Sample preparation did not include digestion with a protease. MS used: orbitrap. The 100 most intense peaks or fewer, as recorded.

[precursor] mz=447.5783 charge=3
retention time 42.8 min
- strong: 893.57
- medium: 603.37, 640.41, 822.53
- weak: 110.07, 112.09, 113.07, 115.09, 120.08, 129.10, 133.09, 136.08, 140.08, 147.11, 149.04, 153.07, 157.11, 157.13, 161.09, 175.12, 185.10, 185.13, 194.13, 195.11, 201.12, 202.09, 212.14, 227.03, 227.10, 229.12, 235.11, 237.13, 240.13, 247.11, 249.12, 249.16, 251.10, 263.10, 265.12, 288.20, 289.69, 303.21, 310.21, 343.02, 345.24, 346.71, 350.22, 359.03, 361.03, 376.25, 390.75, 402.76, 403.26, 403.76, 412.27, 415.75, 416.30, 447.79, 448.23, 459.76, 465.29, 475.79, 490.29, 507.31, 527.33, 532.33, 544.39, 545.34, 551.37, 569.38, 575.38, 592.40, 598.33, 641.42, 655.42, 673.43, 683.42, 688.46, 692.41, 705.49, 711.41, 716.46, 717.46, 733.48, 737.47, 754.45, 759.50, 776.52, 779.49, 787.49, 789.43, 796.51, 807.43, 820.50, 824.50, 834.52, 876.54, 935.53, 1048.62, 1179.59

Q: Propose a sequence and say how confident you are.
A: EYIDFEKIRK (confidence 0.99)

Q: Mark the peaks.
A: y1 (147.11), y2 (303.21), y3 (416.30), y4 (544.39), y5 (673.43), y6 (820.50), y7 (935.53), y8 (1048.62), y1-18 (129.10), y5-18 (655.42), y7-17(2+) (459.76), a2 (265.12), Imm-R-17 (112.09), Imm-F (120.08), Imm-Y (136.08)

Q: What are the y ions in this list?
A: y1, y2, y3, y4, y5, y6, y7 and y8.

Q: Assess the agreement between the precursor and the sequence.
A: The calculated m/z is 447.5785, so the error is -0.4 ppm.